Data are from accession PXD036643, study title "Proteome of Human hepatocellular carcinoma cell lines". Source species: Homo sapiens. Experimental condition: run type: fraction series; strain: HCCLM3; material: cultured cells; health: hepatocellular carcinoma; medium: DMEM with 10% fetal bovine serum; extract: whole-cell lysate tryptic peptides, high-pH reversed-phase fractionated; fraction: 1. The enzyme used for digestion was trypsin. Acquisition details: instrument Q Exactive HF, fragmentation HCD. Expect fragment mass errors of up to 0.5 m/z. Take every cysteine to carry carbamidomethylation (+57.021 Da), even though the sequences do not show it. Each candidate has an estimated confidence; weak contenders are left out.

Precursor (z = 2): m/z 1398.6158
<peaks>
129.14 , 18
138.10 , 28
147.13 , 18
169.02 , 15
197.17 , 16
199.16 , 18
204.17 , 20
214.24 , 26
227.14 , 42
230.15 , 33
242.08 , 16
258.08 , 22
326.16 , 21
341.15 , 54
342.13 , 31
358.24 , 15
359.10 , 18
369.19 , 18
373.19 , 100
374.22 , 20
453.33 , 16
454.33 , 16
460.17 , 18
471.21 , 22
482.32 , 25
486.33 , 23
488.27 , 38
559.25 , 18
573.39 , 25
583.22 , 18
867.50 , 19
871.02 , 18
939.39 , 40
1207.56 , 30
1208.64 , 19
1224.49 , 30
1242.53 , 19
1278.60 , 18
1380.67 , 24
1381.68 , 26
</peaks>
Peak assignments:
147.13,y1 +K
373.19,y3 +PE
486.33,y4 +L
573.39,y5 +S
867.50,y7 +FF
1207.56,y10 +PEN
1278.60,y11 +A
242.08,b2 +QI
471.21,b4 +TQ
129.14,y1-H2O
258.08,y2-H2O
326.16,b3-NH3
453.33,b4-H2O
454.33,b4-NH3
583.22,b5-NH3
214.24,a2
374.22,y3 iso1
1208.64,y10 iso1
Peptide call: QITQEEDDSDEEVAPENFFSLPEK 90%
Molecular formula: C120H178N28O49; Calculated mass: 2795.2297 Da; Precursor mass error: -4.5 ppm; Matched intensity: 44%; Bond coverage: 9 of 23; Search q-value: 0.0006; Source protein: Proline-rich protein PRCC (PRCC, Q92733); Protein's organism: Homo sapiens; Residues whose order the peaks leave open: Q1-I2, T3-Q4, E5-V13, P15-N17, P22-E23